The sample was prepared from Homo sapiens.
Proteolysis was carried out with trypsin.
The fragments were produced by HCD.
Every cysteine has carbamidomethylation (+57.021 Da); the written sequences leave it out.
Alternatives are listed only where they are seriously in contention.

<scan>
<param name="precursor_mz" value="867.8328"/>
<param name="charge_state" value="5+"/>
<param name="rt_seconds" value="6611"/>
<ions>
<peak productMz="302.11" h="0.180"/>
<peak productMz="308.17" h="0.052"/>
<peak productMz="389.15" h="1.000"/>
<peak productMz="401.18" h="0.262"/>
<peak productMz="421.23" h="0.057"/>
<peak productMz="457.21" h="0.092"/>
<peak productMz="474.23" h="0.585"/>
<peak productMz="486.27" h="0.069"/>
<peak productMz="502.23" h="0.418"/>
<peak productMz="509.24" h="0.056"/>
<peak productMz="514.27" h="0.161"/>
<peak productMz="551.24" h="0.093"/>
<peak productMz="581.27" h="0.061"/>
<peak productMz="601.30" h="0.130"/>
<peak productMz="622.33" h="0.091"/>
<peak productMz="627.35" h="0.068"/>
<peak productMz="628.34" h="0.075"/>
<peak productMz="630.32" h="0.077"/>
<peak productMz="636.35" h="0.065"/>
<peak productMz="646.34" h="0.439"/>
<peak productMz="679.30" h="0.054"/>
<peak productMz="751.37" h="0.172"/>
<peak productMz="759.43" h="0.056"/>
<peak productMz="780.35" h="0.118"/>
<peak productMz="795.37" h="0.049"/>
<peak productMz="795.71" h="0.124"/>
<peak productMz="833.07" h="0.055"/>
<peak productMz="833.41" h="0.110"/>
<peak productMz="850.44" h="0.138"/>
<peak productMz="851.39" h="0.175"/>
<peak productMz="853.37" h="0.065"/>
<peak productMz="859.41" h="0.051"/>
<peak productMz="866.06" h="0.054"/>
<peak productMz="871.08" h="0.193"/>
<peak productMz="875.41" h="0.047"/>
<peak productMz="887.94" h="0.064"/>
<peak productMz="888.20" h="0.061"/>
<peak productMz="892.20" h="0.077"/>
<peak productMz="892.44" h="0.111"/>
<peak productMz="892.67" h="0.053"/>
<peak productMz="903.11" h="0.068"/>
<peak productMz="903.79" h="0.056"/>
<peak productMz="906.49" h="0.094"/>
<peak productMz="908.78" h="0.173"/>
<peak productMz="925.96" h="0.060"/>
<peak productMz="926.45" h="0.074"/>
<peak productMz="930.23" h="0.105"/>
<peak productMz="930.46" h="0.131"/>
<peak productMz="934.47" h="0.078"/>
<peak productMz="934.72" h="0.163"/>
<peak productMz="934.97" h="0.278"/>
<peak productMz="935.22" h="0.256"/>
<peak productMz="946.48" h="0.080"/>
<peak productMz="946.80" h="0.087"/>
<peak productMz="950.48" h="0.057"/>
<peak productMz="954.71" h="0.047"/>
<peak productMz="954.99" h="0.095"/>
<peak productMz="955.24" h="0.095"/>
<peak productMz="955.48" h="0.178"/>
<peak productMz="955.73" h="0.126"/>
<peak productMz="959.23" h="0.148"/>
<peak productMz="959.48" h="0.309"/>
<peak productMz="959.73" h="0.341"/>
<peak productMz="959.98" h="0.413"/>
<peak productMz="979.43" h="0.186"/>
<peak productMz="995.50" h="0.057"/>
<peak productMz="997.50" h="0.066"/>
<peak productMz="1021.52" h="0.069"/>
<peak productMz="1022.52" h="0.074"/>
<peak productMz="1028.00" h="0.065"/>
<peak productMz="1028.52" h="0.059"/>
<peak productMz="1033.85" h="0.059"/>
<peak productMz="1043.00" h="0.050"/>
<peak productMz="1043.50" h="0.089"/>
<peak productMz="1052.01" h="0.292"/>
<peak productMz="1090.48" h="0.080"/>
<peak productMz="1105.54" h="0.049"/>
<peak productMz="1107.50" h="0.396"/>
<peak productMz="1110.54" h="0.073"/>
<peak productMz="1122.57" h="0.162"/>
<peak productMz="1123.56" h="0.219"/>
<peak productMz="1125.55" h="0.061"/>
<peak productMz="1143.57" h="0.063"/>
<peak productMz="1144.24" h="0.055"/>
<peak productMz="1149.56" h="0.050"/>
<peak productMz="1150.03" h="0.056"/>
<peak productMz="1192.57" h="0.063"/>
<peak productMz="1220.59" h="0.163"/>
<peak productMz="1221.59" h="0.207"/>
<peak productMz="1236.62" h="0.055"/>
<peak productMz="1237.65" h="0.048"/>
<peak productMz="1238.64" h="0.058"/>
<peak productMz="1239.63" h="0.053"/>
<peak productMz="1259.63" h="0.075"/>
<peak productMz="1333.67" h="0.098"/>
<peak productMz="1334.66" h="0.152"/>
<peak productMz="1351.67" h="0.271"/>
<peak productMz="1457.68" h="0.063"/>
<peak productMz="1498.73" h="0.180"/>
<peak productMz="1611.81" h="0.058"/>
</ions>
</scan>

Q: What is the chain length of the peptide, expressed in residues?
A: It contains 38 residues.

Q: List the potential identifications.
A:
  [-17.0265]-QYNIVGLHTNIDFLLNLSGHPEFEAGNVHTDFIPQHHK, probability 0.99

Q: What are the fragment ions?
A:
m/z 421.23: y3
m/z 646.34: y5
m/z 759.43: y6
m/z 906.49: y7
m/z 1021.52: y8
m/z 1122.57: y9
m/z 1259.63: y10
m/z 630.32: y10²⁺
m/z 1052.01: y18²⁺
m/z 1192.57: y21²⁺
m/z 795.37: y21³⁺
m/z 833.07: y22³⁺
m/z 871.08: y23³⁺
m/z 908.78: y24³⁺
m/z 946.48: y25³⁺
m/z 995.50: y26³⁺
m/z 1033.85: y27³⁺
m/z 389.15: b3
m/z 502.23: b4
m/z 601.30: b5
m/z 1123.56: b10
m/z 1236.62: b11
m/z 1351.67: b12
m/z 1498.73: b13
m/z 1611.81: b14
m/z 1105.54: b30³⁺
m/z 1043.00: y18-H2O²⁺
m/z 1043.50: y18-NH3²⁺
m/z 1221.59: b22-NH3²⁺
m/z 474.23: a4
m/z 308.17: int. GLH
m/z 486.27: int. FIPQ
m/z 795.71: y21³⁺ 13C
m/z 833.41: y22³⁺ 13C
m/z 1022.52: y8 13C

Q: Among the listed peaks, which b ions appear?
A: b3, b4, b5, b10, b11, b12, b13, b14 and b30.

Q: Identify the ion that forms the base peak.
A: m/z 389.15 is identified as b3, representing the first 3 residues (QYN), charge 1+.

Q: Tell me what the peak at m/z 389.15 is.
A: m/z 389.15 is b3: the first 3 residues (QYN), charge 1+.